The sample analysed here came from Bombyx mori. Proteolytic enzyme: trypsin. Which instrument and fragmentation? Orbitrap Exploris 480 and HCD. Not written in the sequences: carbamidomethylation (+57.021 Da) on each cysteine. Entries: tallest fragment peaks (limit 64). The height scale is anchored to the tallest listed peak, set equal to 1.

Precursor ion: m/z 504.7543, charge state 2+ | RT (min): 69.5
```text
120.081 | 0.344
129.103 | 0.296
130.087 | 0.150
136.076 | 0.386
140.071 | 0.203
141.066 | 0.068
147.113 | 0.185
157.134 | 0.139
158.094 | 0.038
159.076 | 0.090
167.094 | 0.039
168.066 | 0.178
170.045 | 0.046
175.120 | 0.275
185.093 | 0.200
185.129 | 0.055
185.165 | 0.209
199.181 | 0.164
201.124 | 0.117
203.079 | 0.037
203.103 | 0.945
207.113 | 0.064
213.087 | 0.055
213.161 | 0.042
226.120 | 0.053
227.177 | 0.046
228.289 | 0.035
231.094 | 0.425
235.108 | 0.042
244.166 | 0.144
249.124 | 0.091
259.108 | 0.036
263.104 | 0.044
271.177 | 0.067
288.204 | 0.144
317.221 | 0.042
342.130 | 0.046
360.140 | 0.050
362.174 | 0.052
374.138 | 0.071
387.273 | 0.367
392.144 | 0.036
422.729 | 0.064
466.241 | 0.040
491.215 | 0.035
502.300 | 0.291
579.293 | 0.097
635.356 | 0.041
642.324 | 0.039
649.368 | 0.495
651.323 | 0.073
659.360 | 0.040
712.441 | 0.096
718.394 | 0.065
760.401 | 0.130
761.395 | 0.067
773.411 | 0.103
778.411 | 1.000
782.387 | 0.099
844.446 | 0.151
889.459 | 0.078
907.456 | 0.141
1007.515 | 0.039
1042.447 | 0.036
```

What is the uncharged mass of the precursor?
With 1.00728 as the proton mass, (m/z − 1.00728) × 2 = 1007.494 Da.

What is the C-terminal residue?
Arginine, symbol R.

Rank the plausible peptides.
TEEFDVLR [high, 99%]

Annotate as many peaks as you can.
imm(F) at 120.08, y1-NH3 at 158.09, y1 at 175.12, internal VL-CO at 185.17, a2 at 203.10, b2-H2O at 213.09, internal VL at 213.16, internal FD-CO at 235.11, internal FD at 263.10, y2-NH3 at 271.18, y2 at 288.20, b3-H2O at 342.13, b3 at 360.14, internal FDV at 362.17, internal EFD-H2O at 374.14, y3 at 387.27, internal EFD at 392.14, internal EFDV at 491.22, y4 at 502.30, y5 at 649.37, y6-H2O at 760.40, y6 at 778.41, y7 at 907.46

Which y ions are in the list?
y1, y2, y3, y4, y5, y6 and y7.